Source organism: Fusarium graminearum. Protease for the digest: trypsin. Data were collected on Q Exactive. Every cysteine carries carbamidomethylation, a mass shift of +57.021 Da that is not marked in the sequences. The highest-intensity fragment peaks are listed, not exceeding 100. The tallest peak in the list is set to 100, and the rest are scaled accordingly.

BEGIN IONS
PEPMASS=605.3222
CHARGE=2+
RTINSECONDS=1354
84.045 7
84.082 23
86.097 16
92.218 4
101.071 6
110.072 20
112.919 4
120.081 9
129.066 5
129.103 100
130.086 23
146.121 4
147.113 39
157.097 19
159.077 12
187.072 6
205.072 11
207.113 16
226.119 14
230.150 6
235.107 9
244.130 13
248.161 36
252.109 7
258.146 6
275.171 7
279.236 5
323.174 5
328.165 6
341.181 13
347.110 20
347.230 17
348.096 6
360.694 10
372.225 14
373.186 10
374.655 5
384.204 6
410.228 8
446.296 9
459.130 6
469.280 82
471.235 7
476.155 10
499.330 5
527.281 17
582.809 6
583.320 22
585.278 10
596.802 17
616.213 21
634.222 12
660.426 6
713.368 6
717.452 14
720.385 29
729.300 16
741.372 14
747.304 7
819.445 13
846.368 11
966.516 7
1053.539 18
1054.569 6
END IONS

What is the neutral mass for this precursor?
(m/z − 1.00728) × 2 = 1208.630 Da.

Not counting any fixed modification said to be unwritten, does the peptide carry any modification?
No, none.

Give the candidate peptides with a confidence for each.
GVSFVHNPPQK, secure

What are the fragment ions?
147.113 [y1 +K]; 275.171 [y2 +Q]; 372.225 [y3 +P]; 469.280 [y4 +P]; 583.320 [y5 +N]; 720.385 [y6 +H]; 360.694 [y6^2]; 819.445 [y7 +V]; 410.228 [y7^2]; 966.516 [y8 +F]; 527.281 [y9^2 +S]; 157.097 [b2 +GV]; 244.130 [b3 +S]; 741.372 [b7]; 130.086 [y1-NH3]; 258.146 [y2-NH3]; 226.119 [b3-H2O]; 373.186 [b4-H2O]; 129.103 [a2]; 207.113 [internal SF-CO]; 235.107 [internal SF]; 252.109 [internal HN]; 323.174 [internal PPQ]; 384.204 [internal FVH]; 471.235 [internal SFVH]; 84.045 [Imm-Q-NH3]; 84.082 [Imm-K-NH3]; 101.071 [Imm-Q]; 110.072 [Imm-H]; 120.081 [Imm-F]

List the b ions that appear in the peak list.
b2, b3 and b7.

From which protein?
Malate dehydrogenase (FUG_LOCUS477641, A0A2H3HF96, Gibberella zeae), residues 320 to 330.

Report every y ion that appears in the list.
y1, y2, y3, y4, y5, y6, y7, y8 and y9.